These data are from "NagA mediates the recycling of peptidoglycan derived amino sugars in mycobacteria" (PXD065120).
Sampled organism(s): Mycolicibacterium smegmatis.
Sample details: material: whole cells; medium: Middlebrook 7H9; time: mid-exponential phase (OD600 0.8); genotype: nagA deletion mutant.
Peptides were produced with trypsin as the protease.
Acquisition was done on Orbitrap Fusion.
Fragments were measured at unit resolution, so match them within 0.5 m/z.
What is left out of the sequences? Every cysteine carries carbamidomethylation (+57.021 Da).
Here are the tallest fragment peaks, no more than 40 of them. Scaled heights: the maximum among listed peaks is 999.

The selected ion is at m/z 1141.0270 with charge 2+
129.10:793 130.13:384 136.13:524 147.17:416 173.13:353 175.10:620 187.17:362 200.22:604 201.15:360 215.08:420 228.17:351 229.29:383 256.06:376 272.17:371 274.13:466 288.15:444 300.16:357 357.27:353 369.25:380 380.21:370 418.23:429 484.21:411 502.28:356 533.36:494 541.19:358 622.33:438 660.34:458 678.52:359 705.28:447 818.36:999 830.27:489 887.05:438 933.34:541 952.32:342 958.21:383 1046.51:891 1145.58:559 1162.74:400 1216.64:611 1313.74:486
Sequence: TATLDYDGDIAVLDLGDDENR 0.99
Mods: none; Molecular formula: C95H149N25O40; Precursor mass error: +0.0 ppm; Intensity explained: 47%; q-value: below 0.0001; Source protein: Enoyl-CoA hydratase/isomerase (MSMEI_6380, I7GFX0); Residues: 2-22; Species: Mycolicibacterium smegmatis; Observed mass: 2280.039 Da; Order not fixed by the main ion series: T1-A2, L4-D5, Y6-D9, G16-D17, E19-N20
Interpreted peaks: y1+ = 175.10, y3+ = 418.23, y4+ = 533.36, y6+ = 705.28, y7+ = 818.36, y8+ = 933.34, y9+ = 1046.51, y10+ = 1145.58, y11+ = 1216.64, b2+ = 173.13, b3+ = 274.13, b5+ = 502.28, b9+ = 952.32, b3-H2O+ = 256.06, b4-H2O+ = 369.25, b5-H2O+ = 484.21, immonium Y = 136.13